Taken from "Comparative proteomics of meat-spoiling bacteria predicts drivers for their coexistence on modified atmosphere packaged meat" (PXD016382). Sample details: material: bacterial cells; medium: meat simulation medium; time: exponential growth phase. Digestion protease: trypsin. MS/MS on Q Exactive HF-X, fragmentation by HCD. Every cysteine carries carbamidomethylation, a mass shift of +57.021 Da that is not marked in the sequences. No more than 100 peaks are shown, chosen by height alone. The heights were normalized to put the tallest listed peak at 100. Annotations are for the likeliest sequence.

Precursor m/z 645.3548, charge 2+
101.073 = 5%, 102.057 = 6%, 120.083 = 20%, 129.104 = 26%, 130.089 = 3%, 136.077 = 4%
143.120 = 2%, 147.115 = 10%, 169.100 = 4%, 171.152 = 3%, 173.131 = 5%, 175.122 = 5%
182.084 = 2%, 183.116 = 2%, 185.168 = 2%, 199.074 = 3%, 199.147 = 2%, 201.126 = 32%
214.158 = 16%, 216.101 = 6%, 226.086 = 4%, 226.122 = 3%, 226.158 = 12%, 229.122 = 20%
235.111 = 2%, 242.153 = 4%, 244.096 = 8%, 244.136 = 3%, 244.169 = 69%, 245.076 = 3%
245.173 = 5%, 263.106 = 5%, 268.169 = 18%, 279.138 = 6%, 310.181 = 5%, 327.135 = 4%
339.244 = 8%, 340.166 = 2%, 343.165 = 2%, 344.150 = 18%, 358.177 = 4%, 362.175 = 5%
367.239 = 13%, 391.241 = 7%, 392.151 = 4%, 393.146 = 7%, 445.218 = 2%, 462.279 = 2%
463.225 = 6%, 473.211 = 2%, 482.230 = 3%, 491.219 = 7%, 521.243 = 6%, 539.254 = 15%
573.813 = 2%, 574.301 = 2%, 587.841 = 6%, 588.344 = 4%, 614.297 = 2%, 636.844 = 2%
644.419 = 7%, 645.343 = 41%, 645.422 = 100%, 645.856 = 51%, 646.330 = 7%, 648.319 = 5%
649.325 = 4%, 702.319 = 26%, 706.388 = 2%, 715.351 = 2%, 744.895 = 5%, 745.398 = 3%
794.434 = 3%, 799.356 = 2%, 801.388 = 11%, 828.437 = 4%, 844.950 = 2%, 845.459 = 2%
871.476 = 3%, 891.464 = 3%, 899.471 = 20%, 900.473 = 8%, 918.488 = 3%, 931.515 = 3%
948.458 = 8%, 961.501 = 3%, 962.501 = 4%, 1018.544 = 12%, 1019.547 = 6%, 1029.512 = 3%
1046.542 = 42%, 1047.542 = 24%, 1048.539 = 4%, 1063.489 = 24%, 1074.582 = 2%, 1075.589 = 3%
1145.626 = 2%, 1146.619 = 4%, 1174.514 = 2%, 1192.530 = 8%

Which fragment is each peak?
imm. F (120.083), y1-H2O (129.104), y1-NH3 (130.089), y1 (147.115), y2-H2O (226.158), y2 (244.169), y2 isotope (245.173), b3 (343.165), b6++ (358.177), y3 (391.241), y4 (462.279), y10++ (587.841), y10++ isotope (588.344), b5 (614.297), parent-NH3++ (636.844), b6 (715.351), b7 (828.437), a8 (871.476), b8 (899.471), b8 isotope (900.473), a9 (1018.544), a9 isotope (1019.547), b9-NH3 (1029.512), b9 (1046.542), b9 isotope (1047.542), b9 2nd isotope (1048.539)

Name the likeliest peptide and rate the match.
1) DNIRDTIAFPK (0.99)
Probable second peptide in the scan: VEDFVYGGDKY/2 at m/z 646.31, with y1 (182.084), b2 (229.122), y2 (310.181), b3 (344.150), y4 (482.230), b4 (491.219), y5 (539.254), y6 (702.319), y7 (801.388), y8 (948.458), y9 (1063.489), y10 (1192.530)